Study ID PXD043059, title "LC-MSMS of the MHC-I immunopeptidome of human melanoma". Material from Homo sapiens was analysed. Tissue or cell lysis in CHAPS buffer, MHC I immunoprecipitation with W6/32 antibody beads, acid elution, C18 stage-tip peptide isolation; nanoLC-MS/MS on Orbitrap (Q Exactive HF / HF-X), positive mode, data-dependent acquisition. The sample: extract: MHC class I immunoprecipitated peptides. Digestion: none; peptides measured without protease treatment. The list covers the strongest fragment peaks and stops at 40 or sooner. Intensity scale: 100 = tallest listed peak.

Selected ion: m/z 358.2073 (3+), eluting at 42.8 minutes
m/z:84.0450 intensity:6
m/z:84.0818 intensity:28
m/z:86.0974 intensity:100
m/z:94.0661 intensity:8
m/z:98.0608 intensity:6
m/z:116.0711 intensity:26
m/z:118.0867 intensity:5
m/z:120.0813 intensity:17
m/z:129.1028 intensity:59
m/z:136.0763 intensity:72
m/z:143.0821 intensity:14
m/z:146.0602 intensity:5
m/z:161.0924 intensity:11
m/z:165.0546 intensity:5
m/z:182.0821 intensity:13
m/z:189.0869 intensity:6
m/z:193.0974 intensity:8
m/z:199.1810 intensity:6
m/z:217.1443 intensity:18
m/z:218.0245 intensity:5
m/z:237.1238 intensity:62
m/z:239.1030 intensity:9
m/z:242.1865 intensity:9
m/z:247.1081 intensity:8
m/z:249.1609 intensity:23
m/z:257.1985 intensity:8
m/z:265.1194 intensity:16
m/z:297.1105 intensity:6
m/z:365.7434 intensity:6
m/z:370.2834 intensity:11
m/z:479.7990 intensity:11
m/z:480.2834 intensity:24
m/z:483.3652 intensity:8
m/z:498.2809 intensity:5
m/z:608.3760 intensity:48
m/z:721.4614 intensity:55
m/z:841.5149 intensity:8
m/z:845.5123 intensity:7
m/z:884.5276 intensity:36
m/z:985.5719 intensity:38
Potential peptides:
  STYIKKIGY	very strong
Error: +3.4 ppm
Share of listed intensity explained: 69%
Bonds covered: 7 of 8
Measured neutral mass: 1071.600 Da
Order not fixed by the main ion series: K6-I7
Fragment assignments: 84.0818 [immonium K-17] | 86.0974 [immonium L/I] | 136.0763 [immonium Y] | 161.0924 [a2] | 182.0821 [y1] | 189.0869 [b2] | 237.1238 [int. TY-28] | 239.1030 [y2] | 242.1865 [int. IK] | 247.1081 [int. TY-18] | 257.1985 [int. KK] | 265.1194 [int. TY] | 370.2834 [int. IKK] | 480.2834 [y4] | 483.3652 [int. IKKI] | 608.3760 [y5] | 721.4614 [y6] | 884.5276 [y7] | 985.5719 [y8]